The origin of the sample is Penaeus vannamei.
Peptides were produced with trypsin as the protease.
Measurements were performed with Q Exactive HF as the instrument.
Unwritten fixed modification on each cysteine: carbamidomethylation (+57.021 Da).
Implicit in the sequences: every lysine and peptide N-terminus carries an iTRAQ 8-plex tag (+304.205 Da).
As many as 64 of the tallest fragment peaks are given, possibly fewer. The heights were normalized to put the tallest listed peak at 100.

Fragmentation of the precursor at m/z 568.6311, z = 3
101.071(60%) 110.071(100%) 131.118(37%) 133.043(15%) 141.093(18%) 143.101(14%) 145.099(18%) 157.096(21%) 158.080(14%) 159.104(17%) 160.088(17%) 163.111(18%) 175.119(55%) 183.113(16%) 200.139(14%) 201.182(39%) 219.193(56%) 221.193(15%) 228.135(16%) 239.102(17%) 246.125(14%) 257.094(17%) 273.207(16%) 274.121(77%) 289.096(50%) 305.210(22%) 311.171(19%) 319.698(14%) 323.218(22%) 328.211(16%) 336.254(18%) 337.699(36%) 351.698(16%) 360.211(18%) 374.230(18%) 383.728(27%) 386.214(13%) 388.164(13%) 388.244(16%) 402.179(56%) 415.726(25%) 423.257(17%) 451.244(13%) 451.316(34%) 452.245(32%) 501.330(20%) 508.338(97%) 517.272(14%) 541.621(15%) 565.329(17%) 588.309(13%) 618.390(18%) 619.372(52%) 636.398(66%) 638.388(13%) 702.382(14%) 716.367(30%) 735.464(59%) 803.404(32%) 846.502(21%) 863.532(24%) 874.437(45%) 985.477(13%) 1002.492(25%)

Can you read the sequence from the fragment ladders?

Precursor m/z 568.6311, charge 3+, neutral mass 1702.871 Da.

y-ion series, C-terminus onward, starting at 19.018 (water plus a proton):
y1 175.119: +156.101 = R
y ion 517.272: +342.153 = an unread stretch
y ion 588.309: +71.037 = A
y ion 716.367: +128.058 = Q
y ion 803.404: +87.037 = S
y ion 874.437: +71.033 = A
y ion 1002.492: +128.055 = Q
From the last y ion to the intact peptide (MH+): 701.39 = an unread stretch

The b ions, taken from the N-terminus, build up from a proton (1.007):
b1 452.245: +451.238 = M(+15.99) with the terminal +304.21
b2 565.329: +113.084 = L/I
b3 702.382: +137.053 = H

Together the steps give M[+15.9949]LHQASQA{342.153}R, with each open stretch written as its mass. Each L may be isoleucine.

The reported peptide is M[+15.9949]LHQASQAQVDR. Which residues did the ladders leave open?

QVD accounts for the 342.153 gap (calc. 342.154).
Peptide mass: 1702.873 Da (calculated).

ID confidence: high
Fragment ions:
ion	m/z
imm(Q)	101.07
imm(H)	110.07
y1	175.12
tag ion	305.21
b3(2+)	351.70
b4(2+)	415.73
b5(2+)	451.24
b1	452.25
b2-CH4SO	501.33
y4	517.27
b2	565.33
y5	588.31
b3-CH4SO	638.39
b3	702.38
y6	716.37
y7	803.40
y8	874.44
y9-NH3	985.48
y9	1002.49